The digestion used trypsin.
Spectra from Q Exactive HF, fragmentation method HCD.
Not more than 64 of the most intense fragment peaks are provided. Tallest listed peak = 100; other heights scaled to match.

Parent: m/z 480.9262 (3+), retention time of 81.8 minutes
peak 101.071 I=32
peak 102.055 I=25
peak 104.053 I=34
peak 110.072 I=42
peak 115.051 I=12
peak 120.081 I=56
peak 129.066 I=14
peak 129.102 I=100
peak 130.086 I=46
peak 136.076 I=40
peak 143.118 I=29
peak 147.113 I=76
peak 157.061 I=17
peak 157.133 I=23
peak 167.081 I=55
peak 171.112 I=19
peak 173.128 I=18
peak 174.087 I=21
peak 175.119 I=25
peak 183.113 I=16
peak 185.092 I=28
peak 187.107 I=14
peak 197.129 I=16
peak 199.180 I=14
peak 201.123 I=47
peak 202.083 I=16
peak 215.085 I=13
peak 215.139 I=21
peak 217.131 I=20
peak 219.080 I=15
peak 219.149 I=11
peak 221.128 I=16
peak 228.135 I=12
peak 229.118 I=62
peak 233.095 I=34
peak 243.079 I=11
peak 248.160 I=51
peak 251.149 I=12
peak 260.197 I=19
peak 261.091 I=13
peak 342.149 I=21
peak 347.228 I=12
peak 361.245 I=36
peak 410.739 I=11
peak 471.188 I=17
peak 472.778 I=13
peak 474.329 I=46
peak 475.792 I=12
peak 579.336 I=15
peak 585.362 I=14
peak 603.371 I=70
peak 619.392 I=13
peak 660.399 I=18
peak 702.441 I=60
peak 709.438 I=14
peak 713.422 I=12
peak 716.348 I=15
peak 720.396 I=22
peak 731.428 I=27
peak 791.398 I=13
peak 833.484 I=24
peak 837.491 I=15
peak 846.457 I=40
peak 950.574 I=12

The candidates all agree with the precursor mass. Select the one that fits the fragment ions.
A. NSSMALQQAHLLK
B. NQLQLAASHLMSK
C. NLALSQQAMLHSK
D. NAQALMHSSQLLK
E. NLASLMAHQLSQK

Select A (NSSMALQQAHLLK). Number of matched b and y ions: 7 for A, 1 for B, 2 for C, 2 for D and 2 for E.

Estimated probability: 99%
Ion assignments: 147.11 is y1, 260.20 is y2, 709.44 is y6, 837.49 is y7, 950.57 is y8, 475.79 is y8(2+), 202.08 is b2, 129.10 is y1-H2O, 130.09 is y1-NH3, 410.74 is y7-NH3(2+), 174.09 is a2, 101.07 is imm(Q), 104.05 is imm(M), 110.07 is imm(H)